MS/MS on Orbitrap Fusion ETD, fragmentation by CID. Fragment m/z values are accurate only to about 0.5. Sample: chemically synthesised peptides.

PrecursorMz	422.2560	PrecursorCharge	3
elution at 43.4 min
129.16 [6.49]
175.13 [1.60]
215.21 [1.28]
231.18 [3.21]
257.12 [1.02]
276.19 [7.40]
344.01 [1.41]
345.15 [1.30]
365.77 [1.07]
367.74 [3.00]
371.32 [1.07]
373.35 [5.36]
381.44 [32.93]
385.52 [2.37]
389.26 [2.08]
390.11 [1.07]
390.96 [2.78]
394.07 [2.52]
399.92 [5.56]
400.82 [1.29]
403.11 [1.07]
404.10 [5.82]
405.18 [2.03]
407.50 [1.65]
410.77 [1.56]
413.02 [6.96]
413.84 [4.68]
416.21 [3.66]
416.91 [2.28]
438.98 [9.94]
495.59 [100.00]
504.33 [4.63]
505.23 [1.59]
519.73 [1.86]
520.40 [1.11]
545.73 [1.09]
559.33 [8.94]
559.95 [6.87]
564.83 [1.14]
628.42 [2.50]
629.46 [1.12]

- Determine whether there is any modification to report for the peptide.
  No, none.

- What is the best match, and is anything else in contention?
  FKIDLGIFRR
How sure: confident
Other contenders: nothing close

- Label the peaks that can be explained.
  m/z 381.44: y6++
m/z 438.98: y7++
m/z 495.59: y8++
m/z 559.33: y9++
m/z 276.19: b2+
m/z 389.26: b3+
m/z 504.33: b4+
m/z 505.23: b4+ iso1

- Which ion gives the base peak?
  The peak at m/z 495.59 is assigned to y8++, which represents the last 8 residues (IDLGIFRR), charge 2+.

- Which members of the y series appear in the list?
  y6, y7, y8 and y9.

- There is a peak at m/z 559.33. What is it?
  At m/z 559.33 the ion is y9++, which denotes the last 9 residues (KIDLGIFRR), charge 2+.

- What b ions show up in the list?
  b2, b3 and b4.